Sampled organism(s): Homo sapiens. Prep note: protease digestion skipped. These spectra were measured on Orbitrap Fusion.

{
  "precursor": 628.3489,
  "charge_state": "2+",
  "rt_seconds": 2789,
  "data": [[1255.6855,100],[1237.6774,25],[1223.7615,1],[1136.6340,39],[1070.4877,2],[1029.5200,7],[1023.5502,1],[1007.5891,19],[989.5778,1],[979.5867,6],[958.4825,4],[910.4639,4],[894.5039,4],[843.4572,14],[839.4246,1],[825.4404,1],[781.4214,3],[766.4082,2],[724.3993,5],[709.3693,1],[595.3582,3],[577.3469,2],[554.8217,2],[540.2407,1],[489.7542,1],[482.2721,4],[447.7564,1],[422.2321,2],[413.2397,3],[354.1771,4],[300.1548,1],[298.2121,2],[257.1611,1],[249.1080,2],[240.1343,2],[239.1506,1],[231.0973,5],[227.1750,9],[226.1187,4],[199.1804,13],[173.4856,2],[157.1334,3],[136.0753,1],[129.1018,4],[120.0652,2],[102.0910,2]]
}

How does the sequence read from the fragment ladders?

Precursor neutral mass is 1254.683 Da (m/z 628.3489, charge state 2+).

y series, read from the C-terminus, starting from water plus a proton (19.018):
y1 120.0652: +101.0474 = T
y2 249.1080: +129.0428 = E
y? 843.4572: +594.3492 = residues left unassigned
y? 958.4825: +115.0253 = D
y? 1029.5200: +71.0375 = A
Spacing between the final y ion and MH+: 226.17 = perhaps L/I + L/I

b series read N-terminus first; origin at a proton (1.007):
b2 227.1750: +226.1677 = perhaps L/I + L/I
b3 298.2121: +71.0371 = A
b4 413.2397: +115.0276 = D
b? 766.4082: +353.1685 = residues left unassigned
b? 894.5039: +128.0957 = K
b? 1007.5891: +113.0852 = L/I
b? 1136.6340: +129.0449 = E
Last b -> MH+ - H2O (whole peptide): 101.05 = T

From these steps alone: (226.1677 Da)AD(353.1685 Da)KLET. Leu and Ile weigh the same, so both are written L.

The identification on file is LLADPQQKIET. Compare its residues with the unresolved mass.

226.1677 = LL (calculated 226.168)
353.1685 = PQQ (calculated 353.170)
Total: 1254.682 Da calculated, 1254.683 Da from the precursor.

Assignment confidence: 99%
Labelled peaks: y1 at 120.0652 | a2 at 199.1804 | internal PQ at 226.1187 | b2 at 227.1750 | y2-H2O at 231.0973 | y2 at 249.1080 | internal QK at 257.1611 | b3 at 298.2121 | internal LAD at 300.1548 | internal PQQ at 354.1771 | b4 at 413.2397 | y7++ at 422.2321 | b8++ at 447.7564 | internal PQQK at 482.2721 | internal PQQKI at 595.3582 | internal PQQKIE at 724.3993 | b7 at 766.4082 | y7-H2O at 825.4404 | y7 at 843.4572 | b8 at 894.5039 | y8 at 958.4825 | a9 at 979.5867 | b9-H2O at 989.5778 | b9 at 1007.5891 | y9 at 1029.5200 | b10 at 1136.6340 | precursor at 1255.6855